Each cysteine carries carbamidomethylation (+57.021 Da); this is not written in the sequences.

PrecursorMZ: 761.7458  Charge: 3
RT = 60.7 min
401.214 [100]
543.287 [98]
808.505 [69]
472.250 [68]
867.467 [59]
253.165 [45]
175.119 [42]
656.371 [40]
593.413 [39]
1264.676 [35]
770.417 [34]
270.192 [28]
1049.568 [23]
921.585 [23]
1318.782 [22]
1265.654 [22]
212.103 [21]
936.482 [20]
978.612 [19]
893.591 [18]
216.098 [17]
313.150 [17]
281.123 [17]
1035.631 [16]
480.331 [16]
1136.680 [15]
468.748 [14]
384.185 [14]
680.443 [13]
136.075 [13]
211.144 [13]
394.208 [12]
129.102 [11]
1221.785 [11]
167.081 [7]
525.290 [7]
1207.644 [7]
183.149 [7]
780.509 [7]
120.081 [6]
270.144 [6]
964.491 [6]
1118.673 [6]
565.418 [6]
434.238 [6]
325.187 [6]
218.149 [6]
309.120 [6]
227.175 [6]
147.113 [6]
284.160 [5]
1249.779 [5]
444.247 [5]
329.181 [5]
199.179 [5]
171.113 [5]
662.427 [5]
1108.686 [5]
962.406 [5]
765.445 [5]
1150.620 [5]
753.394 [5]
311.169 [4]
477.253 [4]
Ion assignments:
m/z 175.119: y1
m/z 401.214: y3
m/z 472.250: y4
m/z 543.287: y5
m/z 656.371: y6
m/z 770.417: y7
m/z 867.467: y8
m/z 434.238: y8++
m/z 270.192: b2
m/z 480.331: b4
m/z 593.413: b5
m/z 680.443: b6
m/z 808.505: b7
m/z 921.585: b8
m/z 978.612: b9
m/z 1035.631: b10
m/z 1136.680: b11
m/z 384.185: y3-NH3
m/z 753.394: y7-NH3
m/z 936.482: y9-H3PO4
m/z 468.748: y9-H3PO4++
m/z 1049.568: y10-H3PO4
m/z 525.290: y10-H3PO4++
m/z 1150.620: y11-H3PO4
m/z 1207.644: y12-H3PO4
m/z 1264.676: y13-H3PO4
m/z 253.165: b2-NH3
m/z 662.427: b6-H2O
m/z 1118.673: b11-H2O
m/z 1318.782: b13-H3PO4
m/z 765.445: b15-H3PO4++
m/z 565.418: a5
m/z 780.509: a7
m/z 893.591: a8
m/z 1108.686: a11
m/z 171.113: int(LG)
m/z 183.149: int(PL-CO)
m/z 199.179: int(LL-CO)
m/z 211.144: int(PL)
m/z 212.103: int(PN)
m/z 216.098: int(SQ)
m/z 227.175: int(LL)
m/z 311.169: int(LSQ-H2O)
m/z 325.187: int(PNL)
m/z 329.181: int(LSQ)
Assignment: LRPLLSQLGGTLS(ph)PNLAAPER - 99%
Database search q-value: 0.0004 | Species: Mus musculus | Measured neutral mass: 2282.216 Da

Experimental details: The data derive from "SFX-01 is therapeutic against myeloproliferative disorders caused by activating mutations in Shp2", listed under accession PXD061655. organism=Mus musculus. CD11b+ bone marrow cells lysed in 8 M urea with phosphatase inhibitors; 110 µg protein trypsin-digested; desalting and TiO2 phosphopeptide enrichment on AssayMAP Bravo; nanoLC (60 min gradient) on Q Exactive Plus, data-dependent top15. For digestion, trypsin was used.